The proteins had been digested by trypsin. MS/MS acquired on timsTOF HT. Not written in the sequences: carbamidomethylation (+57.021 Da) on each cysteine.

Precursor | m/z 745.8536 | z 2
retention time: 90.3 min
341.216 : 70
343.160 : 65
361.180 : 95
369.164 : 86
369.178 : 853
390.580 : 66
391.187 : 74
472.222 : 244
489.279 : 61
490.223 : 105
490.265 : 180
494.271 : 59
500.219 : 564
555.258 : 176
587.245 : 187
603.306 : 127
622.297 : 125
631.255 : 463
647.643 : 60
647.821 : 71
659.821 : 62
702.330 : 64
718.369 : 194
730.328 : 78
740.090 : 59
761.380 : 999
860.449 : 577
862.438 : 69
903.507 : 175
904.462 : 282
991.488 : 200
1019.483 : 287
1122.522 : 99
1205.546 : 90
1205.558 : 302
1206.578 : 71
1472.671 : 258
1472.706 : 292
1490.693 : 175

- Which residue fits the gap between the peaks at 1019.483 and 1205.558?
  Measured gap 186.075 versus residue mass 186.079: a match to tryptophan (W).

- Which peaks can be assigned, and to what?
  y3+ at 391.19; b4+ at 472.22; y4+ at 490.27; b5+ at 587.25; y10++ at 659.82; y6+ at 718.37; y7+ at 904.46; y8+ at 1019.48; y9+ at 1205.56; p+ at 1490.69

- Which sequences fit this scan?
  DGLWDWDLVTDR
Confidence in the match: 0.99
Not ruled out: n/a